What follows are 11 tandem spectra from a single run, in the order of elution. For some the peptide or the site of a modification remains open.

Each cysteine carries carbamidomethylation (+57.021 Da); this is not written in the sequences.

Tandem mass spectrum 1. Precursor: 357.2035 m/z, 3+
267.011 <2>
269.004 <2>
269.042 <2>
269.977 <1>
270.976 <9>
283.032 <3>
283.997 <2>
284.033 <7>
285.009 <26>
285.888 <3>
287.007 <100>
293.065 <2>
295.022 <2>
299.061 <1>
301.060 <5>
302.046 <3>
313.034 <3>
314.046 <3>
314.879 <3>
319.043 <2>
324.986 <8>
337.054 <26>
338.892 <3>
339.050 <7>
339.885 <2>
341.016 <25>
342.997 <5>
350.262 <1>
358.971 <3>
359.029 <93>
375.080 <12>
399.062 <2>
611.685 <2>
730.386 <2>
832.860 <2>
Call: none found

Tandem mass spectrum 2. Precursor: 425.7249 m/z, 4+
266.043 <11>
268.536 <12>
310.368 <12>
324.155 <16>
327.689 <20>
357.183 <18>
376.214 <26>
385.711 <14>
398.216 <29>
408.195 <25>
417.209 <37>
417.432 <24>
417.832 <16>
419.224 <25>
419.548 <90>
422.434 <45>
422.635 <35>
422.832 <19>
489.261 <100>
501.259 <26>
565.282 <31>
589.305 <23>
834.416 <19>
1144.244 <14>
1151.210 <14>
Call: AKPPEAEPEPERPPR, probability 90%
Mods: none; Calculated mass: 1698.8689 Da; Precursor mass error: +0.9 ppm; Source protein: Uncharacterized protein (MXAN_2440, Q1D9L3)
Peak labels:
mz,ion
489.261,y8^2
376.214,y6^2
589.305,y10^2
327.689,y5^2
324.155,internal PPE

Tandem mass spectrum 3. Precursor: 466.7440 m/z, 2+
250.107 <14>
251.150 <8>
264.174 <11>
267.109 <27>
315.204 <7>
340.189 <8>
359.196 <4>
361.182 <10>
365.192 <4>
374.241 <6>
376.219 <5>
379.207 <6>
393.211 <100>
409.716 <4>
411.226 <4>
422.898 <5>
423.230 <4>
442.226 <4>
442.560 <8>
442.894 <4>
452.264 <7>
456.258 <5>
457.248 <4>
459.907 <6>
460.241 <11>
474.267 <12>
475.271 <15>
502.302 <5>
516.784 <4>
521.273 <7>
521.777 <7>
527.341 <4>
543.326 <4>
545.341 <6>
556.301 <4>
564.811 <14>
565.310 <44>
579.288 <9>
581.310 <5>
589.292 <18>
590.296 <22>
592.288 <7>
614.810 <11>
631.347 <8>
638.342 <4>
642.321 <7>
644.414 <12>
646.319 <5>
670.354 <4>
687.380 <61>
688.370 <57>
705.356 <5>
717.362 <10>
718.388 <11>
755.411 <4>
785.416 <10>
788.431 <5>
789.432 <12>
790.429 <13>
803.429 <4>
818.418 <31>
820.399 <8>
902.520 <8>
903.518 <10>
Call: FPGGATSPAK, probability 65%
Peak labels:
mz,ion
393.211,y9^2
688.370,y8
785.416,y9
631.347,y7
315.204,y3
556.301,y6-H2O
670.354,y8-H2O

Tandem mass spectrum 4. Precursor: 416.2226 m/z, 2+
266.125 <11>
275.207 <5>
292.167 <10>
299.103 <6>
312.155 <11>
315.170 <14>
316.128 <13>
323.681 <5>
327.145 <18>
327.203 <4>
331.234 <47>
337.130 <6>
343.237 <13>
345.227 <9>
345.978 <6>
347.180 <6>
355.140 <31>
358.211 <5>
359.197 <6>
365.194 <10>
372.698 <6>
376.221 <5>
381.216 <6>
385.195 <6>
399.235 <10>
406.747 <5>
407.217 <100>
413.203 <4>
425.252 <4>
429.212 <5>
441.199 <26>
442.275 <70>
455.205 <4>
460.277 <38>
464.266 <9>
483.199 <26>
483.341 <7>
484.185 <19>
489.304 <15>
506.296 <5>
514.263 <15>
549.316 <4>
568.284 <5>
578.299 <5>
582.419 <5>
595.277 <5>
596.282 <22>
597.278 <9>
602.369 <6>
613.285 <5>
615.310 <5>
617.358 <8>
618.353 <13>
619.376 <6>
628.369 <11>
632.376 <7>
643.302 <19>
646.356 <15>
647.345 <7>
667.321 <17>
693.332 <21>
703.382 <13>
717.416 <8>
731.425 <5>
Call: QGWELAK, probability 75%
Peak labels:
mz,ion
407.217,parent-H2O^2
331.234,y3
460.277,y4
355.140,b3-NH3
483.199,b4-H2O
596.282,b5-H2O
484.185,b4-NH3
667.321,b6-H2O
646.356,y5
315.170,y5-NH3^2
316.128,internal WE
703.382,y6
323.681,y5^2
429.212,internal WEL

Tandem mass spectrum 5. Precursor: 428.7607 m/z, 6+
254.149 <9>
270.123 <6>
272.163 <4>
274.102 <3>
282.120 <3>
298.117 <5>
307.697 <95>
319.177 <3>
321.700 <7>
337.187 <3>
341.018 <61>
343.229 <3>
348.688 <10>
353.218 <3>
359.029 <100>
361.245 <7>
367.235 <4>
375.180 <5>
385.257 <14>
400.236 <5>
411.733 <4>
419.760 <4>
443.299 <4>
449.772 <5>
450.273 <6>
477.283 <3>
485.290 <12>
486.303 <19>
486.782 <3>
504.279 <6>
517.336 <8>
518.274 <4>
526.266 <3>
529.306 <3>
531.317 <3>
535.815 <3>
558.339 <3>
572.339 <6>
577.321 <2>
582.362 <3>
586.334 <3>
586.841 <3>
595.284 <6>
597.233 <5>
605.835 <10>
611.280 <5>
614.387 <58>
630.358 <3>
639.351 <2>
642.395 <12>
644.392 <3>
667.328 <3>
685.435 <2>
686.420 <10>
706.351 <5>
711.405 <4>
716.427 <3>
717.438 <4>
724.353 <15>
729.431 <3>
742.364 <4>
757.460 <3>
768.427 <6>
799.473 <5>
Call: unassigned

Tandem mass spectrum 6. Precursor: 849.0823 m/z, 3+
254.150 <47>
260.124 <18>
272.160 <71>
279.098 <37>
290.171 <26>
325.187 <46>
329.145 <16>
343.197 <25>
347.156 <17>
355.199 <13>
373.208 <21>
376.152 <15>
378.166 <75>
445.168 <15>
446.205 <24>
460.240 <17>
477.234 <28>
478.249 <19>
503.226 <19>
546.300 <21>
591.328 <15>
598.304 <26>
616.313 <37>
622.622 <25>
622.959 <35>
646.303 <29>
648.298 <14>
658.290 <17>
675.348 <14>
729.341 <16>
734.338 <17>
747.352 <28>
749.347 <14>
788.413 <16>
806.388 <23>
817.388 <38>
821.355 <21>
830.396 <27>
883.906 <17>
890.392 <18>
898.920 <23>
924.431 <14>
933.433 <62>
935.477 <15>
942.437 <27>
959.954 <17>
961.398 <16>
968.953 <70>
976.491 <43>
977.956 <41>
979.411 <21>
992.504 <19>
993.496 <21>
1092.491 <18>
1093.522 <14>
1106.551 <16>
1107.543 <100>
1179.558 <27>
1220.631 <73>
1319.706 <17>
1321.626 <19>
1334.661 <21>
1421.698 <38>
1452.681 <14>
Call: no reliable match

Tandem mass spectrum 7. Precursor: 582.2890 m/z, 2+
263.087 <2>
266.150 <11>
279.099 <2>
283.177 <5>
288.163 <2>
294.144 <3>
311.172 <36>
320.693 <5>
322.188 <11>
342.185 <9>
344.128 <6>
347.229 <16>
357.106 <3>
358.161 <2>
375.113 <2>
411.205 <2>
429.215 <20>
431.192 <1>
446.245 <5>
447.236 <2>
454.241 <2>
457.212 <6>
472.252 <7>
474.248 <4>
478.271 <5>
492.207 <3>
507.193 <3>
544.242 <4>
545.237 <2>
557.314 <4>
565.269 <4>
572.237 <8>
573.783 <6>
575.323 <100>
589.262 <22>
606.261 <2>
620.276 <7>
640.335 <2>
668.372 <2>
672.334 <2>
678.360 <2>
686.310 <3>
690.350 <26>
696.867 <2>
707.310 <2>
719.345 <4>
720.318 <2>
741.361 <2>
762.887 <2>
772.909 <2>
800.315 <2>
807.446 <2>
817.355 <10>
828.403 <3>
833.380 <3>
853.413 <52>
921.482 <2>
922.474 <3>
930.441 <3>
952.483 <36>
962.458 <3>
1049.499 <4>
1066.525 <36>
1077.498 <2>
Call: not identified
Some peaks fit a peptide that may have been co-isolated: AGTKNPVMMLDEIDKLGADFR/4 at m/z 581.05, with y2 322.188, b5 472.252, y5 565.269, b7 668.372, y6 678.360, y8 921.482

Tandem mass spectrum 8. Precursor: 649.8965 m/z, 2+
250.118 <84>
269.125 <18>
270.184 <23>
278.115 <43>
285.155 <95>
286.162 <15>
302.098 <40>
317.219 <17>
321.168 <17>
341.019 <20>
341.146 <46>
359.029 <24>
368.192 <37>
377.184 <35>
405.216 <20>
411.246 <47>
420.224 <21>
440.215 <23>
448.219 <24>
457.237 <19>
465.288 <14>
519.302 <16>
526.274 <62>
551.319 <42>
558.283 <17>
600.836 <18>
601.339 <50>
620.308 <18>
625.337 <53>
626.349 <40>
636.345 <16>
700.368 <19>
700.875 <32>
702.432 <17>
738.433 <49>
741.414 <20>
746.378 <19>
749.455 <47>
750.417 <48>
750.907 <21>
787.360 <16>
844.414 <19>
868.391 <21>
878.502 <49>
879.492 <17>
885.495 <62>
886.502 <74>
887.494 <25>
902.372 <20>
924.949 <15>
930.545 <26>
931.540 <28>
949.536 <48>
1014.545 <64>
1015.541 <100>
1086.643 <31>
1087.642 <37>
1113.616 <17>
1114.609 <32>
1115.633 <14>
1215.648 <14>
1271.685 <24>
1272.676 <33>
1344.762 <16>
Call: unknown
Some peaks fit a peptide that may have been co-isolated: GEDLEATADVAEVVSFAVK/3 at m/z 650.66, with b3 302.098, y3 317.219, y5 551.319, y7 749.455, y8 878.502, b9 902.372, y9 949.536

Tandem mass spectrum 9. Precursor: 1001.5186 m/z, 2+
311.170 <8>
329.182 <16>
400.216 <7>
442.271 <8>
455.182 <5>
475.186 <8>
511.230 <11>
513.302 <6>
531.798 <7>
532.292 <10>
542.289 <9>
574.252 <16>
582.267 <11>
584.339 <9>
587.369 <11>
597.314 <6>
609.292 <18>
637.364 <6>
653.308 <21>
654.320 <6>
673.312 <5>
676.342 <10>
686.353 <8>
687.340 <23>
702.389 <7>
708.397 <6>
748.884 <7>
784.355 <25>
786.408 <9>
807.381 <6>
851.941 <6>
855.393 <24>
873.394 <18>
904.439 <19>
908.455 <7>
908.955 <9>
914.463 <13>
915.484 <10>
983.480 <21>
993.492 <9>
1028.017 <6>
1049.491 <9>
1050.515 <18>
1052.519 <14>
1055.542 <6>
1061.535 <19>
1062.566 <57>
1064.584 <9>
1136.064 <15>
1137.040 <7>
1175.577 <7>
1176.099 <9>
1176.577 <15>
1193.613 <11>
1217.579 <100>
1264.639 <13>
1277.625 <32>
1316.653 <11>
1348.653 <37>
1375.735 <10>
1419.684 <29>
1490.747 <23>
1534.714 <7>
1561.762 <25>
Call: unknown

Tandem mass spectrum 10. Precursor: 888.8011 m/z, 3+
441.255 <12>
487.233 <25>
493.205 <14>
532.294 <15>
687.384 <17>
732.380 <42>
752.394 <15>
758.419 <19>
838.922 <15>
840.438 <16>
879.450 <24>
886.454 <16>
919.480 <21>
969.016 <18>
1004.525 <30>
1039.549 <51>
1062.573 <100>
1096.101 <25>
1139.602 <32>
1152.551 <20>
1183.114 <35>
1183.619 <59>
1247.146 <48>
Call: no reliable match

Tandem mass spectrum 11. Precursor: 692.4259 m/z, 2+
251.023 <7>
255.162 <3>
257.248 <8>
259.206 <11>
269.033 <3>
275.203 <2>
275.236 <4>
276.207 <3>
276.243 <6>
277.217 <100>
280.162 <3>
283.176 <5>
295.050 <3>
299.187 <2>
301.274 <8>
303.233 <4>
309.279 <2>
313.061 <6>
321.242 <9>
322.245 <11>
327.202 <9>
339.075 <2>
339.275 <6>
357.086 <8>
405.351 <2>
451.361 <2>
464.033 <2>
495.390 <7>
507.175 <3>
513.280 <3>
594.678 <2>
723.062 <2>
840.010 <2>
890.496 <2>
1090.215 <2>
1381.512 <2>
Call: unidentified

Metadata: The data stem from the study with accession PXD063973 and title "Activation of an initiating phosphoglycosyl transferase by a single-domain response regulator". Taxon: Myxococcus xanthus DK 1622. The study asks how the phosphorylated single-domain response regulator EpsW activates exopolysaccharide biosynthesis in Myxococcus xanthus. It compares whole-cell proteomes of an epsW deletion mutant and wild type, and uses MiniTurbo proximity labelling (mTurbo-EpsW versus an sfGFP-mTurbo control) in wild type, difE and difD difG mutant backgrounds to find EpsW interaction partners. Digestion was done with trypsin. Mass spectrometer Orbitrap Exploris 480, fragmentation HCD.